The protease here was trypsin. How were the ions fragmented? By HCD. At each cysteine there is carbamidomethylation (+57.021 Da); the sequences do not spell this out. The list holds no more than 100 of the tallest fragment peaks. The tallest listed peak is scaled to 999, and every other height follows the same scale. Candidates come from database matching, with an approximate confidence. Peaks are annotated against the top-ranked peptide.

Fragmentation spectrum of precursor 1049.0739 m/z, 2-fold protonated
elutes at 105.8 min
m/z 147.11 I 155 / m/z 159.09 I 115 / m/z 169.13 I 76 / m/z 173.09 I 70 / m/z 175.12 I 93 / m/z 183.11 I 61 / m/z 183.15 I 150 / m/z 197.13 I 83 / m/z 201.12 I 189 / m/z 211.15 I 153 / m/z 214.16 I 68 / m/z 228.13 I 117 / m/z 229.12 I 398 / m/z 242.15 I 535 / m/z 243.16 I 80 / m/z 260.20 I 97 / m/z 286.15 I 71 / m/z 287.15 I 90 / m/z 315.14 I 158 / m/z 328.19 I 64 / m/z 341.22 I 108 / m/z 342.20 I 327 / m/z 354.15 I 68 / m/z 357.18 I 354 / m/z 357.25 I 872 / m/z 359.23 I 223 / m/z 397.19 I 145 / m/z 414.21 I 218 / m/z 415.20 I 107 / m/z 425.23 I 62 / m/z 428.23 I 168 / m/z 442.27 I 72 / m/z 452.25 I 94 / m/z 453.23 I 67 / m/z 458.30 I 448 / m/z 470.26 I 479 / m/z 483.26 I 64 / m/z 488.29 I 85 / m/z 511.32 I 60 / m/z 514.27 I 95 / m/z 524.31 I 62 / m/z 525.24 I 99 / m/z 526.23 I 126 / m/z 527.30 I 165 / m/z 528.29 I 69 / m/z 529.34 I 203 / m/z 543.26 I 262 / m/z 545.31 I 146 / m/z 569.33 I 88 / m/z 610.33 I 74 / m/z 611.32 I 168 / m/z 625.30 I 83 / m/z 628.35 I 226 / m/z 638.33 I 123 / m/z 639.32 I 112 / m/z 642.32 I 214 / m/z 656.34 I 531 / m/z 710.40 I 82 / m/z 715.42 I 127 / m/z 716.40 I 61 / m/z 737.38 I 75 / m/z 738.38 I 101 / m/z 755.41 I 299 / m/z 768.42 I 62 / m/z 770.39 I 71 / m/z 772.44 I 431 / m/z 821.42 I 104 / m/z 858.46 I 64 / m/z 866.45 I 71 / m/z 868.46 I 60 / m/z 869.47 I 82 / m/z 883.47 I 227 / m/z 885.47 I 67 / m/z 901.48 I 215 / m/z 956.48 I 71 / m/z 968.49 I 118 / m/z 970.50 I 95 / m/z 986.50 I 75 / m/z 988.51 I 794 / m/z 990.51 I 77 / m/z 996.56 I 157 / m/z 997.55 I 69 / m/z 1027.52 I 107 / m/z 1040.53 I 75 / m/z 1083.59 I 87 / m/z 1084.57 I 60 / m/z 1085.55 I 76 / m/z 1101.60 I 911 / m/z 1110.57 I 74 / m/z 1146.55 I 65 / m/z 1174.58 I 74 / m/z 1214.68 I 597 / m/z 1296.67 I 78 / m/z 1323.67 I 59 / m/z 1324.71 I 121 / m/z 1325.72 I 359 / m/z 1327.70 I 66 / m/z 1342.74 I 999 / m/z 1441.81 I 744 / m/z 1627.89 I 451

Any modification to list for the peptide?
The answer is no.

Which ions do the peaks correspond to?
147.11 y1 | 159.09 imm(W) | 173.09 internal AT | 183.15 internal PL-CO | 201.12 a2 | 211.15 internal PL | 214.16 internal LQ-CO | 228.13 internal VQ | 229.12 b2 | 242.15 internal LQ | 260.20 y2 | 286.15 internal WV | 287.15 internal QW-CO | 315.14 internal QW | 341.22 internal VQI | 342.20 b3 | 357.18 internal DLQ | 357.25 y3 | 414.21 internal QWV | 428.23 internal LQW | 442.27 a4 | 452.25 b4-H2O | 458.30 y4 | 470.26 b4 | 511.32 y5-H2O | 527.30 internal LQWV | 529.34 y5 | 543.26 internal DLQW | 628.35 a5 | 638.33 b5-H2O | 656.34 b5 | 715.42 y6 | 738.38 b6-NH3 | 755.41 b6 | 772.44 y7 | 866.45 b7-NH3 | 869.47 y15-H2O^2 | 883.47 b7 | 901.48 y8 | 970.50 y9-H2O | 988.51 y9 | 996.56 b8 | 1083.59 y10-H2O | 1084.57 y10-NH3 | 1101.60 y10 | 1214.68 y11 | 1325.72 b11 | 1342.74 y12 | 1441.81 y13 | 1627.89 y14

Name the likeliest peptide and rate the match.
LDLQWVQILSEGWATPLK, very strong, 99%